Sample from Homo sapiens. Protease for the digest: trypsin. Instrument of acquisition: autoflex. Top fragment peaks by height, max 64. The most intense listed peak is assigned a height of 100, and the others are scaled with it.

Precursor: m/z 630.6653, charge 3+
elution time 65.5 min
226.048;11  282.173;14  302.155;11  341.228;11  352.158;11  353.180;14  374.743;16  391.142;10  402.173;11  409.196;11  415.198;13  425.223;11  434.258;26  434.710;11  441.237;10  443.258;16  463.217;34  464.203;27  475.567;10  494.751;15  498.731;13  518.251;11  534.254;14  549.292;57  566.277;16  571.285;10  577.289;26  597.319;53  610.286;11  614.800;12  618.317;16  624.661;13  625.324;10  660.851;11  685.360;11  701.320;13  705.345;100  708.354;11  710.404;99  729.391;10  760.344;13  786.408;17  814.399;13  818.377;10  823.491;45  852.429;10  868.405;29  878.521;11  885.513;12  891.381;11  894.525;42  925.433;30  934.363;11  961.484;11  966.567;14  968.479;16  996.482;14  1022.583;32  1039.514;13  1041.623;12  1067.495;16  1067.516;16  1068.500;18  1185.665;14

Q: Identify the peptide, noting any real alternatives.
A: RFC[Carbamidomethyl]LQYGAALIYTSVK (confidence 0.99)

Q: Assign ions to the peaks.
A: 705.345 b5; 710.404 y6; 549.292 a4; 597.319 y5; 823.491 y7; 894.525 y8; 463.217 b7^2; 1022.583 y10; 925.433 b7; 868.405 b6; 464.203 b3; 434.258 y4; 577.289 b4; 1067.516 b9; 968.479 a8; 534.254 b9^2; 353.180 b5^2; 1185.665 y11; 996.482 b8; 498.731 b8^2; 1039.514 a9; 814.399 b14-NH3^2; 624.661 p-H2O^3; 434.710 b6^2

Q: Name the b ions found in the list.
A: b3, b4, b5, b6, b7, b8 and b9.

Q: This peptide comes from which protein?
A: Cytoplasmic dynein 1 light intermediate chain 2 (DYNC1LI2, O43237), residues 260 to 275.

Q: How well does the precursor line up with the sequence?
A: The theoretical m/z is 630.6696, which gives an error of -6.8 ppm.